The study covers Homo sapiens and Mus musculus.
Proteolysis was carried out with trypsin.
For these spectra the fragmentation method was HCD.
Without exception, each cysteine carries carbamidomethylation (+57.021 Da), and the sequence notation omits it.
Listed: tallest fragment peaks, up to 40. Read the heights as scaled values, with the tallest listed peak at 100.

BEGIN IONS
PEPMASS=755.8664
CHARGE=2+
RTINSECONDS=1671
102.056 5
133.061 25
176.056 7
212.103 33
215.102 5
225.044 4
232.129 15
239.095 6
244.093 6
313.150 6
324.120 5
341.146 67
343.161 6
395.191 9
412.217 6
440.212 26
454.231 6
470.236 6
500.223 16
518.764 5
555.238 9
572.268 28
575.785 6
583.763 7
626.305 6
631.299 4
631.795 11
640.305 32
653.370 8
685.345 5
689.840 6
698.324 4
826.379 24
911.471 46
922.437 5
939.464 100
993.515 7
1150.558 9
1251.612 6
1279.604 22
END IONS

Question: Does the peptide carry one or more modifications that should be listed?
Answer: No modification to report.

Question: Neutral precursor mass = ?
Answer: M = (m/z − 1.00728) × 2 = 1509.718 Da.

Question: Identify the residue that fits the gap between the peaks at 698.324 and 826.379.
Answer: The gap equals 128.055 and corresponds to glutamine (Q), which has a residue mass of 128.059.

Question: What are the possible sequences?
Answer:
1) GNDGRPTQLPNEVN [99%]

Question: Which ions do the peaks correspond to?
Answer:
  102.056 Imm-E
  133.061 y(1)
  212.103 int(PN)
  215.102 y(2)-NH3
  232.129 y(2)
  244.093 int(NE)
  341.146 int(PNE)
  343.161 y(3)-H2O
  440.212 int(PNEV)
  454.231 int(LPNE)
  470.236 b(9)++
  500.223 b(5)
  518.764 b(10)++
  555.238 y(5)-NH3
  572.268 y(5)
  575.785 b(11)++
  631.299 b(12)-H2O++
  631.795 b(12)-NH3++
  640.305 b(12)++
  689.840 b(13)++
  698.324 b(7)
  826.379 b(8)
  911.471 a(9)
  922.437 b(9)-NH3
  939.464 b(9)
  1150.558 b(11)
  1251.612 a(12)
  1279.604 b(12)

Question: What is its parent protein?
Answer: Gag-Pol polyprotein (gag-pro-pol, G4V4Z1, Mus musculus), residues 294 to 307; it is shared, with other genes numbering 5.

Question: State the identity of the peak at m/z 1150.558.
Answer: Peak at m/z 1150.558, assigned b(11): the first 11 residues (GNDGRPTQLPN), charge 1+.

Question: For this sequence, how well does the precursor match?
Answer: Since the calculated m/z is 755.8659, the error works out to +0.7 ppm.